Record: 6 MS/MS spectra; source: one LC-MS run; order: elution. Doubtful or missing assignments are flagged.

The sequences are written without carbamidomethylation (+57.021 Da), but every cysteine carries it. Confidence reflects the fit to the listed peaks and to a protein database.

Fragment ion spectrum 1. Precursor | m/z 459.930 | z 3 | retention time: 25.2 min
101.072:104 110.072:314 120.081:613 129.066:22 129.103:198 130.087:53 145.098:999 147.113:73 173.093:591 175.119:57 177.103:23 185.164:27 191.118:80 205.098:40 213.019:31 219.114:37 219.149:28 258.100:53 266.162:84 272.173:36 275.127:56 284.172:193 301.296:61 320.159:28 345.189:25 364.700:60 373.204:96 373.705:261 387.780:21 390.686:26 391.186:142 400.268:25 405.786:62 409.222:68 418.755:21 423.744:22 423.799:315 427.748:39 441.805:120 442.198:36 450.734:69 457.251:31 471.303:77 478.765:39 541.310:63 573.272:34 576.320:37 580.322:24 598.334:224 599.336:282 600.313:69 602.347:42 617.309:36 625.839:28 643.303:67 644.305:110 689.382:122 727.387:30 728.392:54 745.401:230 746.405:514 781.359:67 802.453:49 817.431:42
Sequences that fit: none found

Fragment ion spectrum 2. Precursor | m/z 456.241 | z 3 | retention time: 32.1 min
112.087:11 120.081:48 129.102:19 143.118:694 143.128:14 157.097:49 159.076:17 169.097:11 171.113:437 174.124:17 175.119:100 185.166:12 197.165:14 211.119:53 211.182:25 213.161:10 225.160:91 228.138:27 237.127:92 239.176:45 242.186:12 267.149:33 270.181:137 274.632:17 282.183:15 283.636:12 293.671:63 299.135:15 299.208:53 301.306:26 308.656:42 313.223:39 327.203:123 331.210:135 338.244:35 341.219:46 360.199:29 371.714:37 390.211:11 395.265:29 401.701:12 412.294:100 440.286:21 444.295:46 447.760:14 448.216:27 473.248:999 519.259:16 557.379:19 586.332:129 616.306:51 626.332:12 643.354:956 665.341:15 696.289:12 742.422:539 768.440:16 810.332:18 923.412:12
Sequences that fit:
1. ARPN[Ammonia-loss]CGGNLLGVR - about even, 55%
2. ARPNCGGN[Ammonia-loss]LLGVR - less likely, 10%
These differ only in where the modification sits.
Marked peaks for the leading candidate:
112.087 11 immonium R-NH3
120.081 48 unknown
129.102 19 unknown
143.118 694 unknown
143.128 14 unknown
157.097 49 unknown
159.076 17 unknown
169.097 11 unknown
171.113 437 unknown
174.124 17 unknown
175.119 100 y1
185.166 12 unknown
197.165 14 unknown
211.119 53 b2-NH3
211.182 25 unknown
213.161 10 unknown
225.160 91 unknown
228.138 27 unknown
237.127 92 unknown
239.176 45 unknown
242.186 12 unknown
267.149 33 unknown
270.181 137 internal LGV
274.632 17 unknown
282.183 15 unknown
283.636 12 unknown
293.671 63 unknown
299.135 15 unknown
299.208 53 unknown
301.306 26 unknown
308.656 42 unknown
313.223 39 unknown
327.203 123 unknown
331.210 135 y3
338.244 35 unknown
341.219 46 internal NLL
360.199 29 unknown
371.714 37 unknown
390.211 11 unknown
395.265 29 unknown
401.701 12 unknown
412.294 100 unknown
440.286 21 unknown
444.295 46 y4
447.760 14 unknown
448.216 27 unknown
473.248 999 y9++
519.259 16 unknown
557.379 19 y5
586.332 129 unknown
616.306 51 unknown
626.332 12 unknown
643.354 956 unknown
665.341 15 unknown
696.289 12 b7
742.422 539 unknown
768.440 16 y8-NH3
810.332 18 b8
923.412 12 b9

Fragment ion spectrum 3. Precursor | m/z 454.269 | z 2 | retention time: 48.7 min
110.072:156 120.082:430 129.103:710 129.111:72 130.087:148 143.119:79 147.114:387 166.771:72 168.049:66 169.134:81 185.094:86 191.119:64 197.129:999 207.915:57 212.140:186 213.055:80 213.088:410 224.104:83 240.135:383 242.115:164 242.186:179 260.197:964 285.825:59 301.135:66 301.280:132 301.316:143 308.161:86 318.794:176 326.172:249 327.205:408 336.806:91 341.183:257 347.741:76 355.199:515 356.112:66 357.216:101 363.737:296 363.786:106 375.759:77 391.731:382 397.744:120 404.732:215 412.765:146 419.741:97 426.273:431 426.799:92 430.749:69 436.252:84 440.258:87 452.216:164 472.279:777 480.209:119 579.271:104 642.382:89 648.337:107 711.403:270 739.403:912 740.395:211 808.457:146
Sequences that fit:
1. VPS[Dehydrated]GLPDLK - highly likely, 85%
Mods: dehydration on S3
Bonds covered: 6 of 8
Protein: Biglycan (BGN, P21810)
Protein positions: 292-300
Marked peaks:
110.072 156 unknown
120.082 430 unknown
129.103 710 y1-H2O
129.111 72 unknown
130.087 148 y1-NH3
143.119 79 unknown
147.114 387 y1
166.771 72 unknown
168.049 66 unknown
169.134 81 a2
185.094 86 unknown
191.119 64 unknown
197.129 999 b2
207.915 57 unknown
212.140 186 unknown
213.055 80 unknown
213.088 410 unknown
224.104 83 internal PS[Dehydrated]G
240.135 383 internal S[Dehydrated]GL
242.115 164 unknown
242.186 179 y2-H2O
260.197 964 y2
285.825 59 unknown
301.135 66 unknown
301.280 132 unknown
301.316 143 unknown
308.161 86 unknown
318.794 176 unknown
326.172 249 internal LPD
327.205 408 unknown
336.806 91 unknown
341.183 257 unknown
347.741 76 unknown
355.199 515 unknown
356.112 66 unknown
357.216 101 y3-H2O
363.737 296 unknown
363.786 106 unknown
375.759 77 unknown
391.731 382 unknown
397.744 120 unknown
404.732 215 y8++
412.765 146 unknown
419.741 97 unknown
426.273 431 unknown
426.799 92 unknown
430.749 69 unknown
436.252 84 b5
440.258 87 unknown
452.216 164 unknown
472.279 777 y4
480.209 119 unknown
579.271 104 unknown
642.382 89 y6
648.337 107 b7
711.403 270 y7
739.403 912 unknown
740.395 211 unknown
808.457 146 y8

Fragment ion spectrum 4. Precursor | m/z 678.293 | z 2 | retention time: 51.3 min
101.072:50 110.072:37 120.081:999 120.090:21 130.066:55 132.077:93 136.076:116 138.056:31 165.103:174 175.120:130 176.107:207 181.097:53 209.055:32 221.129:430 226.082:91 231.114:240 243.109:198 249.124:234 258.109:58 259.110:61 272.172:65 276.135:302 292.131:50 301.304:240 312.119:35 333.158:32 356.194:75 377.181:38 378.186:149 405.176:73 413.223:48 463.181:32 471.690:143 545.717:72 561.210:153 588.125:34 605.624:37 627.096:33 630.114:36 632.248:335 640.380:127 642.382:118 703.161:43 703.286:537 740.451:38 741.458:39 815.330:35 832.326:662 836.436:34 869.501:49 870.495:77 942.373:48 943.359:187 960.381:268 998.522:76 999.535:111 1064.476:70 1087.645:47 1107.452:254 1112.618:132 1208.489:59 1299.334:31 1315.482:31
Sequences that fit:
1. FTFQEAAN[Ammonia-loss]ECR - more likely than not, 75%
Marked peaks:
101.072 50 immonium Q
110.072 37 unknown
120.081 999 immonium F
120.090 21 unknown
130.066 55 unknown
132.077 93 unknown
136.076 116 unknown
138.056 31 unknown
165.103 174 unknown
175.120 130 y1
176.107 207 unknown
181.097 53 unknown
209.055 32 unknown
221.129 430 a2
226.082 91 unknown
231.114 240 b2-H2O
243.109 198 unknown
249.124 234 b2
258.109 58 internal QE
259.110 61 unknown
272.172 65 unknown
276.135 302 internal FQ
292.131 50 unknown
301.304 240 unknown
312.119 35 unknown
333.158 32 unknown
356.194 75 unknown
377.181 38 internal TFQ
378.186 149 b3-H2O
405.176 73 internal FQE
413.223 48 unknown
463.181 32 unknown
471.690 143 y8-H2O++
545.717 72 y9-NH3++
561.210 153 y4
588.125 34 unknown
605.624 37 unknown
627.096 33 unknown
630.114 36 unknown
632.248 335 y5
640.380 127 unknown
642.382 118 unknown
703.161 43 unknown
703.286 537 y6
740.451 38 unknown
741.458 39 unknown
815.330 35 unknown
832.326 662 y7
836.436 34 unknown
869.501 49 unknown
870.495 77 unknown
942.373 48 y8-H2O
943.359 187 y8-NH3
960.381 268 y8
998.522 76 unknown
999.535 111 unknown
1064.476 70 unknown
1087.645 47 unknown
1107.452 254 y9
1112.618 132 unknown
1208.489 59 y10
1299.334 31 unknown
1315.482 31 unknown

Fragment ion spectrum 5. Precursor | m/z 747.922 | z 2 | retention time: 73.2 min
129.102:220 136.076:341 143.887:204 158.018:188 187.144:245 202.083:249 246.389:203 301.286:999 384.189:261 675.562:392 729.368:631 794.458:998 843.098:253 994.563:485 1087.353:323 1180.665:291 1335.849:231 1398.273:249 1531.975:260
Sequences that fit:
1. NSLSVSIPQPSPLR - highly likely, 90%
Mods: none
Bonds covered: 4 of 13
Protein: Aggrecan core protein (ACAN, P16112)
Protein positions: 27-40
Marked peaks:
129.102 220 unknown
136.076 341 unknown
143.887 204 unknown
158.018 188 unknown
187.144 245 unknown
202.083 249 b2
246.389 203 unknown
301.286 999 unknown
384.189 261 b4-H2O
675.562 392 unknown
729.368 631 unknown
794.458 998 y7
843.098 253 unknown
994.563 485 y9
1087.353 323 unknown
1180.665 291 y11
1335.849 231 unknown
1398.273 249 unknown
1531.975 260 unknown

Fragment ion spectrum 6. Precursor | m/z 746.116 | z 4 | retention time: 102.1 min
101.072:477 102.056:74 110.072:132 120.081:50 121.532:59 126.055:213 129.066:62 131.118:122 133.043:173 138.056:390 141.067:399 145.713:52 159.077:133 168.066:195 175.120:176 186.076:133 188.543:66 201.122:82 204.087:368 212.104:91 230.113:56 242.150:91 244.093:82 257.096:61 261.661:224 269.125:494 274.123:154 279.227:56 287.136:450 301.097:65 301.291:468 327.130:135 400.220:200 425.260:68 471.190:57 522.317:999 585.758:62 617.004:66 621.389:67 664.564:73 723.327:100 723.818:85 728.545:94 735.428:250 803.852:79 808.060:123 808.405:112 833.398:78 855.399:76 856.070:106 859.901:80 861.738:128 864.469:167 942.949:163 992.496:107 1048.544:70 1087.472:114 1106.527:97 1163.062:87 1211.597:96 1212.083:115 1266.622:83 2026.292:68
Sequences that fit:
1. GTQICPNDLVAFHDFSSDLENVPHLR - almost certain, 99%
Mods: only the fixed ones
Bonds covered: 13 of 25
Protein: Prolargin (PRELP, P51888)
Protein positions: 328-353
Marked peaks:
101.072 477 immonium Q
102.056 74 immonium E
110.072 132 immonium H
120.081 50 immonium F
121.532 59 unknown
126.055 213 unknown
129.066 62 unknown
131.118 122 unknown
133.043 173 immonium C(cam)
138.056 390 unknown
141.067 399 b2-H2O
145.713 52 unknown
159.077 133 b2
168.066 195 unknown
175.120 176 y1
186.076 133 unknown
188.543 66 unknown
201.122 82 unknown
204.087 368 unknown
212.104 91 internal PN
230.113 56 internal TQ
242.150 91 internal QI
244.093 82 internal EN
257.096 61 unknown
261.661 224 y4++
269.125 494 b3-H2O
274.123 154 internal IC
279.227 56 unknown
287.136 450 b3
301.097 65 unknown
301.291 468 unknown
327.130 135 internal PND
400.220 200 b4
425.260 68 y3
471.190 57 unknown
522.317 999 y4
585.758 62 unknown
617.004 66 unknown
621.389 67 y5
664.564 73 unknown
723.327 100 unknown
723.818 85 unknown
728.545 94 unknown
735.428 250 y6
803.852 79 unknown
808.060 123 y21+++
808.405 112 unknown
833.398 78 y14++
855.399 76 unknown
856.070 106 unknown
859.901 80 unknown
861.738 128 unknown
864.469 167 y7
942.949 163 unknown
992.496 107 unknown
1048.544 70 y18++
1087.472 114 unknown
1106.527 97 unknown
1163.062 87 y20++
1211.597 96 y21++
1212.083 115 unknown
1266.622 83 unknown
2026.292 68 unknown

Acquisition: The sample was prepared from Homo sapiens. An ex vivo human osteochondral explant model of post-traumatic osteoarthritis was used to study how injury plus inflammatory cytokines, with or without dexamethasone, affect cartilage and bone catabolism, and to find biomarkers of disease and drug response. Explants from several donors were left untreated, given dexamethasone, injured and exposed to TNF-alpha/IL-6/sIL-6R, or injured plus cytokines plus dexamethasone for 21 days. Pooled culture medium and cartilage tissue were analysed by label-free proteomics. Conditions of this sample: material: articular cartilage; clinical group: normal (Collins grade 0-1); treatment: no treatment; time: 21 days culture; medium: low-glucose phenol red-free DMEM. The protein sample was treated with trypsin for digestion. Spectra from Q Exactive HF-X, fragmentation method HCD.